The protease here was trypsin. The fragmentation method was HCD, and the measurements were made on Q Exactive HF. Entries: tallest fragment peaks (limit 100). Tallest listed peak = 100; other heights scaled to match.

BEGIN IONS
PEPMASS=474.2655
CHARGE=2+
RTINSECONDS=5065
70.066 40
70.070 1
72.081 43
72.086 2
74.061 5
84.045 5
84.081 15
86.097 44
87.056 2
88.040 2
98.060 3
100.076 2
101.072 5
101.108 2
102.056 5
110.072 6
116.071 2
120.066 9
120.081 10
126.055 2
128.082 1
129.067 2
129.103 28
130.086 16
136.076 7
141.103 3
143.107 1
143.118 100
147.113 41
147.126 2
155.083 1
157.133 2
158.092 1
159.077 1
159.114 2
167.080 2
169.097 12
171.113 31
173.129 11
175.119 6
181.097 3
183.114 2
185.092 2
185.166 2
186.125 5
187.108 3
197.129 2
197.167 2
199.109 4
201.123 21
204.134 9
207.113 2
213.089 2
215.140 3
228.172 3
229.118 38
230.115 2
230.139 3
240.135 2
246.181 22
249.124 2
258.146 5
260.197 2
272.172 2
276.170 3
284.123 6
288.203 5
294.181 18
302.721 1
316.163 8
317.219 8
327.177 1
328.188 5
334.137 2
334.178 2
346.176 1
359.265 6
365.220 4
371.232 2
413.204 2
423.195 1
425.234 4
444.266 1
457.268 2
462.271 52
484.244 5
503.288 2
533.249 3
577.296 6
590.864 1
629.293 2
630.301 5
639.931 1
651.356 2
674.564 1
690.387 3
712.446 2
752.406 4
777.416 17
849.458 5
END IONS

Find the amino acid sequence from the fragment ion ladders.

A neutral mass of 946.516 Da follows from the precursor at m/z 474.2655 with charge 2+.

The y-ion series, read from the C-terminus, with a start of 19.018 (water plus a proton):
y1 147.113: +128.095 = K
y2 294.181: +147.068 = F
y3 365.220: +71.039 = A
y4 462.271: +97.051 = P
y5 577.296: +115.025 = D
y6 690.387: +113.091 = L/I
y7 777.416: +87.029 = S
MH+ exceeds the last y ion by 170.11, corresponding to a gap consistent with A + V, or G + L/I

b ions: N-terminus first, starting mass one proton (1.007):
b2 171.113: +170.106 = a gap consistent with A + V, or G + L/I
b3 258.146: +87.033 = S
b4 371.232: +113.086 = L/I

So far the sequence reads <gap 170.106>SLDPAFK, with masses in place of the unread parts. I and L are not distinguished.

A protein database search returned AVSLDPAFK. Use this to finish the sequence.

Gap 170.106 -> AV (170.106)
The whole peptide comes to 946.512 Da, against 946.516 measured.

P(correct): 0.99
Interpreted peaks: a2 (143.118); y4 (462.271); L/I immonium (86.097); V immonium (72.081); y1 (147.113); P immonium (70.066); int. LD (229.118); b2 (171.113); y1-H2O (129.103); int. SL (201.123); y2 (294.181); y7 (777.416); y1-NH3 (130.086); K-NH3 immonium (84.081); int. PA (169.097); int. SL-CO (173.129); F immonium (120.081); int. DPA (284.123); y5 (577.296); b3 (258.146); y3 (365.220); int. VS (187.108); int. PA-CO (141.103); y6 (690.387); y2-H2O (276.170); int. SLDP (413.204); D immonium (88.040); K immonium (101.108); int. VS-CO (159.114); b4 (371.232); int. SL-H2O (183.114); b3-H2O (240.135); int. DP (213.089); int. DP-CO (185.092)